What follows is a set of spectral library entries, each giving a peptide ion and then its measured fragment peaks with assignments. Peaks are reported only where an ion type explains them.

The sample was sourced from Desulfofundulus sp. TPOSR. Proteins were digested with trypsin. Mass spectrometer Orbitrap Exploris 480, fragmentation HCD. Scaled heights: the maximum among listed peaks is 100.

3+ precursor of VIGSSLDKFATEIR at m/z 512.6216
120.0813|6% Imm-F
143.1192|3% internal-IG-CO
171.1144|3% internal-IG
175.1196|8% y1
185.1655|64% a2
201.1252|4% internal-SL
213.1608|10% b2
214.0838|9% internal-GSS-H2O
229.1195|2% internal-LD
232.0950|3% internal-GSS
244.1298|3% internal-DK
288.2034|18% y2
316.1532|2% internal-SLD
417.2459|2% y3
432.7519|4% y7++
490.2666|4% y8++
518.2954|9% y4
546.8083|4% y9++
547.3105|4% y9++ M+1
589.3328|24% y5
590.3271|14% y10++
633.8417|7% y11++
653.3473|12% y12-H2O++
662.3514|100% y12++
718.8923|23% y13++
736.4014|36% y6
864.4962|16% y7
962.5052|2% y8-NH3
979.5254|23% y8
1092.6031|3% y9
1179.6328|2% y10
Chance of being right: 0.99

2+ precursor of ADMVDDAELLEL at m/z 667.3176
102.0557|24% Imm-E
104.0533|32% Imm-M
132.1021|41% y1
187.0725|8% b2
227.1755|6% internal-LL
243.1348|100% y2-H2O
261.1459|11% y2
318.1135|26% b3
417.1824|7% b4
431.1423|16% internal-DDAE
647.2350|9% b6
847.3203|24% b8
960.3990|20% b9
Chance of being right: 0.99

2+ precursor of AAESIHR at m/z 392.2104
102.0553|18% Imm-E
110.0716|10% Imm-H
112.0878|3% Imm-R-NH3
115.0871|68% a2
143.0820|57% b2
158.0939|2% y1-NH3
173.0927|9% internal-AE-CO
175.1196|27% y1
199.0738|2% internal-ES-H2O
201.0874|11% internal-AE
217.0833|2% internal-ES
256.6503|7% y4++
272.1243|7% b3
288.1205|3% internal-AES
295.1532|5% y2-NH3
321.1733|11% y5++
341.1467|3% b4-H2O
347.6882|4% y6-H2O++
356.6922|24% y6++
359.1576|3% b4
383.2041|4% parent-H2O++
425.2632|17% y3
494.2863|3% y4-H2O
495.2720|3% y4-NH3
512.2955|89% y4
623.3288|21% y5-H2O
641.3392|100% y5
694.3658|3% y6-H2O
712.3777|23% y6
Chance of being right: 0.99

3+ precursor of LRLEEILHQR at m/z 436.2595
102.0555|12% Imm-E
110.0718|29% Imm-H
175.1196|21% y1
215.1413|3% internal-LE-CO
220.6227|40% y3++
243.1366|3% internal-LE
251.1502|5% internal-LH
253.1677|5% b2-NH3
266.1258|3% internal-HQ
268.6501|3% y4-NH3++
270.1930|4% b2
277.1647|17% y4++
286.1534|6% y2-NH3
303.1786|28% y2
321.1869|7% b5++
333.7112|3% y5++
423.2130|5% y3-NH3
430.2519|6% parent-H2O+++
430.5901|8% parent-H2O+++ M+1
440.2382|100% y3
512.3214|20% b4
553.3227|52% y4
588.8331|4% y9-NH3++
613.3657|14% a5
641.3647|100% b5
666.4053|7% y5
726.4565|13% a6
754.4482|54% b6
839.5392|9% a7
867.5354|22% b7
Chance of being right: 0.99